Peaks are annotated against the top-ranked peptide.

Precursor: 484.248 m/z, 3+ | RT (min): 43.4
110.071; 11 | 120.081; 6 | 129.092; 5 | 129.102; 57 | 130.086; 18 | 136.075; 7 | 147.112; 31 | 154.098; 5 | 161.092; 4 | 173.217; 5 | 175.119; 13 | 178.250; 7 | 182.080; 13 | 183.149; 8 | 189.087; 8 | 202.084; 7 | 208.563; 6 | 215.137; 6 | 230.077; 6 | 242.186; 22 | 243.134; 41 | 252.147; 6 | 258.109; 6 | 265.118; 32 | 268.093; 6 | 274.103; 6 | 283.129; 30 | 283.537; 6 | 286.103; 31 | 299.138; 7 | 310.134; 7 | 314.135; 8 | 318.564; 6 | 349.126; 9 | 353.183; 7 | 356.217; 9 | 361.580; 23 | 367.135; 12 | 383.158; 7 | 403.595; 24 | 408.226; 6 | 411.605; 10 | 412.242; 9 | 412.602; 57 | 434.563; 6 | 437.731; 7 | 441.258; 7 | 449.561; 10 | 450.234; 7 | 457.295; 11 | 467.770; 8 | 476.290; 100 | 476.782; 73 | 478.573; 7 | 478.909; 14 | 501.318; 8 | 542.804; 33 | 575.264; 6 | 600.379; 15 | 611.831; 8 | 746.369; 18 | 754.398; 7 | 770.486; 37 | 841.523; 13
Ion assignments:
147.112 y1
746.369 y7
437.731 y8^2+
542.804 y10^2+
230.077 b2
367.135 b3
353.183 b6^2+
129.102 y1-H2O
130.086 y1-NH3
242.186 y2-H2O
349.126 b3-H2O
202.084 a2
478.573 p-NH3^3+
110.071 Imm-H
Match: NDHPLKGNDEAIK
Certainty: 0.90
PTMs: none
Monoisotopic mass: 1449.7212 Da
Explained intensity: 24%
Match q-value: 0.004
Neutral mass: 1449.722 Da

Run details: Recorded for this sample: organism: Saccharomyces cerevisiae. Digestion of the proteins employed trypsin. The peptide ions were fragmented by HCD.